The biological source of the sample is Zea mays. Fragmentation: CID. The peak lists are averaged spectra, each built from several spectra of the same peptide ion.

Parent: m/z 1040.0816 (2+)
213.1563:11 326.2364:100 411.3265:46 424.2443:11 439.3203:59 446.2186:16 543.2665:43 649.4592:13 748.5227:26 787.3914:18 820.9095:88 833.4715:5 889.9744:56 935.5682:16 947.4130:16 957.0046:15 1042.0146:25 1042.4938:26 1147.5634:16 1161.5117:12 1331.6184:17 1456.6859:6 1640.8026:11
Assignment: IVLIPIVVAVDC(+57.02)PFPPSDK, firm, 99%
Mods: carbamidomethylation on C12 | Molecular formula: C98H159N21O26S | Theoretical neutral mass: 2078.1486 Da | Backbone bonds with an ion: 10 of 18
Peak annotations: y4 446.2186; y5 543.2665; y7 787.3914; y8 947.4130; y10 1161.5117; y12 1331.6184; y15 1640.8026; y15^2+ 820.9095; b2 213.1563; b3 326.2364; b4 439.3203; b6 649.4592; b7 748.5227; a4 411.3265